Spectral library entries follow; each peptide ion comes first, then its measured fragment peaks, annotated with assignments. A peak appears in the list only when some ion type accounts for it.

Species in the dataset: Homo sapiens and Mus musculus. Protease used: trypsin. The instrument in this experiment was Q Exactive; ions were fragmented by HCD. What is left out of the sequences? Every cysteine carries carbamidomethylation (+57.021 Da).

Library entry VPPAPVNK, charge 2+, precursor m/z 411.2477
129.102	34	y1-H2O
130.086	15	y1-NH3
141.102	6	internal-PA-CO
147.113	25	y1
169.098	11	internal-PA
169.134	64	a2
195.111	3	internal-PP
197.128	52	b2
243.143	3	y2-H2O
244.129	8	y2-NH3
261.156	23	y2
266.150	9	internal-PPA
311.171	10	internal-PVN
313.187	27	y6 2+
337.224	5	a4
353.200	3	y7-NH3 2+
361.714	100	y7 2+
365.223	8	b4
439.268	4	y4-H2O
440.253	7	y4-NH3
457.277	68	y4
462.276	6	b5
479.262	4	internal-PAPVN
528.319	12	y5
576.312	5	internal-PPAPVN
608.343	4	y6-NH3
625.367	81	y6
722.422	8	y7
Confidence in the match: 0.99

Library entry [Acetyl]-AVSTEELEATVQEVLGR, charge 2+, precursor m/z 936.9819
158.093	6	y1-NH3
175.119	19	y1
187.107	5	internal-VS
213.088	4	internal-TE-H2O
213.123	47	b2
215.113	6	y2-NH3
231.098	9	internal-TE
232.140	86	y2
243.136	5	internal-EL
258.109	4	internal-QE
259.093	10	internal-EE
282.144	33	b3-H2O
300.117	11	internal-STE-H2O
300.156	28	b3
318.130	5	internal-STE
342.130	4	internal-TEE-H2O
345.225	56	y3
354.165	4	internal-EEL-H2O
357.177	5	internal-VQE
360.140	18	internal-TEE
372.176	8	internal-EEL
383.193	56	b4-H2O
401.203	15	b4
444.294	24	y4
447.171	34	internal-STEE
512.235	67	b5-H2O
530.246	34	b5
573.341	25	y5
641.276	8	b6-H2O
659.288	72	b6
701.395	51	y6
772.372	29	b7
800.463	40	y7
954.541	8	y9-H2O
955.530	5	y9-NH3
972.551	91	y9
1083.580	10	y10-H2O
1101.588	100	y10
1154.554	5	b11-H2O
1214.674	45	y11
1325.702	7	y12-H2O
1343.724	34	y12
1472.750	18	y13
1573.800	6	y14
Confidence in the match: 0.99

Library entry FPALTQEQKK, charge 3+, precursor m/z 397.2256
101.071	3	imm(Q)
102.055	4	imm(E)
120.081	100	imm(F)
129.102	61	y1-H2O
130.086	16	y1-NH3
147.113	32	y1
217.135	11	a2
245.130	5	b2
258.146	3	y4-NH3 2+
275.208	4	y2
282.181	8	internal-PAL
316.168	3	b3
322.179	3	y5-NH3 2+
348.201	23	y9 3+
381.213	7	y6 2+
385.256	3	y3-H2O
437.754	7	y7 2+
473.272	10	y8 2+
514.299	3	y4-H2O
521.798	11	y9 2+
532.317	5	y4
643.342	4	y5-NH3
660.370	6	y5
761.416	16	y6
874.505	8	y7
945.538	6	y8
Confidence in the match: 0.99

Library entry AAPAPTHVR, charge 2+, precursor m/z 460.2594
110.071	3	imm(H)
115.087	15	a2
141.102	42	internal-AP-CO
143.081	12	b2
158.092	2	y1-NH3
169.097	37	internal-AP
171.112	2	internal-PT-CO
175.119	12	y1
181.097	5	internal-PT-H2O
199.107	2	internal-PT
240.134	12	b3
274.186	3	y2
296.171	3	y5-H2O 2+
305.177	72	y5 2+
340.696	11	y6 2+
389.222	33	y7 2+
411.249	6	y3
424.739	2	y8 2+
512.294	8	y4
591.332	2	y5-H2O
609.347	100	y5
680.386	21	y6
777.437	27	y7
Confidence in the match: 0.99

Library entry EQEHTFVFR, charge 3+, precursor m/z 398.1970
101.071	6	imm(Q)
102.055	11	a1
110.071	20	imm(H)
120.081	100	imm(F)
158.092	4	y1-NH3
175.119	23	y1
240.098	12	b2-H2O
305.162	10	y2-NH3
322.188	47	y2
394.714	10	y6-H2O 2+
403.722	4	y6 2+
421.256	36	y3
523.759	7	y8-NH3 2+
568.327	17	y4
607.250	6	b5-H2O
669.370	18	y5
Confidence in the match: 0.99

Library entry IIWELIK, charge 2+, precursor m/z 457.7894
102.055	10	imm(E)
129.102	12	y1-H2O
130.086	11	y1-NH3
147.113	22	y1
159.092	12	imm(W)
199.181	100	a2
215.139	4	internal-EL-CO
225.124	2	internal-EL-H2O
227.175	19	b2
242.186	3	y2-H2O
243.134	9	internal-EL
260.197	22	y2
272.174	2	internal-IW-CO
288.136	3	internal-WE-CO
300.169	7	internal-IW
316.130	42	internal-WE
336.193	3	y5-NH3 2+
356.218	5	internal-ELI
373.281	23	y3
429.214	54	internal-IWE
502.323	18	y4
514.303	7	a4
542.297	14	b4
671.373	2	y5-NH3
688.403	74	y5
801.487	19	y6
Confidence in the match: 0.90